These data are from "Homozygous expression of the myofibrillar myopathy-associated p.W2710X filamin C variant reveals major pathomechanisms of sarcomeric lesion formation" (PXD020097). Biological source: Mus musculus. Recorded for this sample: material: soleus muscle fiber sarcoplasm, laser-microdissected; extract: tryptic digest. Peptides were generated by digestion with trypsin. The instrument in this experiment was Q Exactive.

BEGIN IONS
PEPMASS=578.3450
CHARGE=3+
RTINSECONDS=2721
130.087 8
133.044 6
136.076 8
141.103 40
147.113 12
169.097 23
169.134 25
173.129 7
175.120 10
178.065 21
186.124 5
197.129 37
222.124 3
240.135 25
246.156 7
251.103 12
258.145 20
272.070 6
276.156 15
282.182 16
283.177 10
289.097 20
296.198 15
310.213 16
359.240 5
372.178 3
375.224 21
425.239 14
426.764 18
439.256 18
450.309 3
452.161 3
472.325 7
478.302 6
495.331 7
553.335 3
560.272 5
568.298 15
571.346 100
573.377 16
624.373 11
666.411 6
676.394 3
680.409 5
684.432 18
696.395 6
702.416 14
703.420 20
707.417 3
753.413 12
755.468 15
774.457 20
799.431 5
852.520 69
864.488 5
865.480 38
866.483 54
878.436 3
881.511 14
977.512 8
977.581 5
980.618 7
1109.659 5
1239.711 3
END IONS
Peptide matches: {"[+57.0215]-KPVIEEKPAIPVVEK": "80%", "K[+57.0215]PVIEEKPAIPVVEK": "10%"}
Assignments, assuming the first:
130.087: y1-NH3
141.103: internal PA-CO
147.113: y1
169.097: internal PA
169.134: internal PV-CO
186.124: b1
197.129: internal PV
258.145: y2-H2O
276.156: y2
282.182: internal PAI
283.177: b2
296.198: internal PVV
310.213: internal PVI
372.178: internal IEE
375.224: y3
425.239: internal PVVE
426.764: y8^2
439.256: internal PVIE
478.302: b4-NH3
495.331: b4
553.335: y5-H2O
568.298: internal PVIEE
571.346: y5
624.373: b5
676.394: y12^2
684.432: y6
696.395: internal PVIEEK
753.413: b6
755.468: y7
774.457: y14^2
852.520: y8
864.488: b7-NH3
881.511: b7
980.618: y9
1109.659: y10